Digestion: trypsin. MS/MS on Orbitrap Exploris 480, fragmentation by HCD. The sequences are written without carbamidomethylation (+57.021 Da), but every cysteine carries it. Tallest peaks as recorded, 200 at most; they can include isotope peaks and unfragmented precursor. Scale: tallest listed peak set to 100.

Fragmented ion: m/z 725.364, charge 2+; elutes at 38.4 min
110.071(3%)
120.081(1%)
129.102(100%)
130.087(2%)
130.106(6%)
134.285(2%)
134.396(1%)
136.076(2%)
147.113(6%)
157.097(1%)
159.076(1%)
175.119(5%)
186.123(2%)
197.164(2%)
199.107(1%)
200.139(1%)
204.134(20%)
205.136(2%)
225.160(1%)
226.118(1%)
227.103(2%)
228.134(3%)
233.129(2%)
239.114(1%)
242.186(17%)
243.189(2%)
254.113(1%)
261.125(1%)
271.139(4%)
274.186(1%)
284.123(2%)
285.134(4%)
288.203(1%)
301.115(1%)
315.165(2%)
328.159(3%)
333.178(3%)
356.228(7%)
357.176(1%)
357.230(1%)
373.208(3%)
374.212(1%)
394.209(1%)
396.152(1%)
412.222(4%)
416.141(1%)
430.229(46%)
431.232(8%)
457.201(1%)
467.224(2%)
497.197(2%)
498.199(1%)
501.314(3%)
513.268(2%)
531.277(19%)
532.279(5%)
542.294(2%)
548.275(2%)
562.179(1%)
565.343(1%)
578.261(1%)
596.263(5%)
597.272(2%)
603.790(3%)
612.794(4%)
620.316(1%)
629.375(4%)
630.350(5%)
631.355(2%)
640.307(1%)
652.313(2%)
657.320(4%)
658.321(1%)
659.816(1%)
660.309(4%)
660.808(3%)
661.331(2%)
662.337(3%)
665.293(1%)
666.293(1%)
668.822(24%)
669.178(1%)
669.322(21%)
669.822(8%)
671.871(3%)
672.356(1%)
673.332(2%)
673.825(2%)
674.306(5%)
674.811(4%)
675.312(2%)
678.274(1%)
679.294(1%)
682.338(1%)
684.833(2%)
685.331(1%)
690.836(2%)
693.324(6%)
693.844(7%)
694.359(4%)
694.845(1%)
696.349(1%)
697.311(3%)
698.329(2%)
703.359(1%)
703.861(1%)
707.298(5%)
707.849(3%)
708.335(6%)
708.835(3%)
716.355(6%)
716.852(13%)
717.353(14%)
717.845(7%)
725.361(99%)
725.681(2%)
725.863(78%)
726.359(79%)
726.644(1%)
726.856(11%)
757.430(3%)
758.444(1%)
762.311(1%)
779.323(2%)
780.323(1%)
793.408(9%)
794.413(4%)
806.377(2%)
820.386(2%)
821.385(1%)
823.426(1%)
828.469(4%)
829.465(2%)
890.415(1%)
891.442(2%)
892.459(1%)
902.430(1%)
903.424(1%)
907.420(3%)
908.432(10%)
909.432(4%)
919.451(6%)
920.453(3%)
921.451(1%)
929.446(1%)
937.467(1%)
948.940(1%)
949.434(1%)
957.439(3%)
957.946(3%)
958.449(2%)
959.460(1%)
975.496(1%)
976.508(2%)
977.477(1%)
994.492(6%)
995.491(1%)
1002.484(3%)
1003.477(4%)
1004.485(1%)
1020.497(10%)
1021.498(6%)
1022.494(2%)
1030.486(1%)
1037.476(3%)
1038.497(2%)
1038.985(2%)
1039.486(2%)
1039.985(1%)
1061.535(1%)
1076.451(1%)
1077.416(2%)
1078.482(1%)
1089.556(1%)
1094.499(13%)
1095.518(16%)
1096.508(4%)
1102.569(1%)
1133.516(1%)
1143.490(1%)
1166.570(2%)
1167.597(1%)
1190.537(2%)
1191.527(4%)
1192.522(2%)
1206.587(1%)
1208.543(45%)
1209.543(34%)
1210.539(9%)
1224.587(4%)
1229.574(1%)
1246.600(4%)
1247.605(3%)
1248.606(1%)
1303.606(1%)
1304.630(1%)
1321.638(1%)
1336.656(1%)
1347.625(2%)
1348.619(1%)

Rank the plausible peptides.
IKNGEDYVTPEGK
Confidence: 0.99

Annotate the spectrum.
129.102 is y1-H2O, 130.087 is y1-NH3, 130.106 is y1-H2O+i, 136.076 is imm. Y, 147.113 is y1, 186.123 is y2-H2O, 199.107 is int. TP, 204.134 is y2, 205.136 is y2+i, 225.160 is b2-NH3, 227.103 is int. PE, 242.186 is b2, 243.189 is b2+i, 284.123 is int. PEG, 301.115 is int. NGE, 315.165 is y3-H2O, 333.178 is y3, 356.228 is b3, 357.230 is b3+i, 412.222 is y4-H2O, 416.141 is int. NGED, 430.229 is y4, 431.232 is y4+i, 513.268 is y5-H2O, 531.277 is y5, 532.279 is y5+i, 542.294 is b5, 596.263 is y11-NH3²⁺, 630.350 is y6, 631.355 is y6+i, 652.313 is b12²⁺, 657.320 is b6, 658.321 is b6+i, 659.816 is y12-H2O²⁺, 660.309 is y12-NH3²⁺, 660.808 is y12-NH3²⁺+i, 668.822 is y12²⁺, 669.322 is y12²⁺+i, 669.822 is y12²⁺+2i, 716.355 is p-H2O²⁺, 716.852 is p-NH3²⁺, 717.353 is p-NH3²⁺+i, 725.361 is p²⁺, 725.863 is p²⁺+i, 726.359 is p²⁺+2i, 726.856 is p²⁺+3i, 793.408 is y7, 794.413 is y7+i, 820.386 is b7, 821.385 is b7+i, 902.430 is b8-NH3, 908.432 is y8, 909.432 is y8+i, 919.451 is b8, 920.453 is b8+i, 921.451 is b8+2i, 1002.484 is b9-H2O, 1003.477 is b9-NH3, 1004.485 is b9-NH3+i, 1020.497 is b9, 1021.498 is b9+i, 1022.494 is b9+2i, 1037.476 is y9, 1094.499 is y10, 1190.537 is y11-H2O, 1208.543 is y11, 1209.543 is y11+i, 1210.539 is y11+2i, 1229.574 is b11-NH3, 1246.600 is b11, 1247.605 is b11+i, 1248.606 is b11+2i, 1303.606 is b12

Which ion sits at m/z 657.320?
m/z 657.320 is identified as b6, representing the first 6 residues (IKNGED), charge 1+.

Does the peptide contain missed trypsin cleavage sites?
Yes, 1: after K2.

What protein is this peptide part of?
Ribonuclease Z (rnz, A0A6N2WM32, Bacteroides intestinalis), residues 224 to 236.

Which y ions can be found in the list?
y1, y2, y3, y4, y5, y6, y7, y8, y9, y10, y11 and y12.